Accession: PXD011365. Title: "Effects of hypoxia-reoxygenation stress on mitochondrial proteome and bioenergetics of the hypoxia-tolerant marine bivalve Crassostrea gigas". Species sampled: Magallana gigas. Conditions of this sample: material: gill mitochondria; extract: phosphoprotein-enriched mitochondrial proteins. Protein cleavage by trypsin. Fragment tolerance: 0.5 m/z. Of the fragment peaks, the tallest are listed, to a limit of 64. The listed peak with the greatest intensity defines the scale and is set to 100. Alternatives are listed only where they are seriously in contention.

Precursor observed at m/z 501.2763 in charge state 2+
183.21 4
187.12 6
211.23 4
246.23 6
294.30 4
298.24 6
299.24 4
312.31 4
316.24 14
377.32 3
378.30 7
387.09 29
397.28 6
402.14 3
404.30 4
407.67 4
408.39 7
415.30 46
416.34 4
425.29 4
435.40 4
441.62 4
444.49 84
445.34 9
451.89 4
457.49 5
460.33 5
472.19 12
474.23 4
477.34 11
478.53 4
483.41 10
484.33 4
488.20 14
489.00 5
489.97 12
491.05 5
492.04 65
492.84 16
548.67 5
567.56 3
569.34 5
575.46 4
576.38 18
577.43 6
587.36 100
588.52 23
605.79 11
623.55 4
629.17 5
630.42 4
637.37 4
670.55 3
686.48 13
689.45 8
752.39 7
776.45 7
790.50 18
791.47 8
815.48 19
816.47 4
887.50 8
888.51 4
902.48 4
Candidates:
#1 VSEVPAMLR [0.99]
Precursor error: +0.5 ppm
Share of listed intensity explained: 42%
Cleavages seen: 4 of 8
Precursor neutral mass: 1000.538 Da
Fragment assignments: y5 = 587.36 | precursor-H2O(2+) = 492.04 | b4 = 415.30 | y5 13C = 588.52 | y7 = 815.48 | b3 = 316.24 | y6 = 686.48 | b4-H2O = 397.28 | b2 = 187.12 | b3-H2O = 298.24 | y5-H2O = 569.34 | y7 13C = 816.47 | b4 13C = 416.34 | y8 = 902.48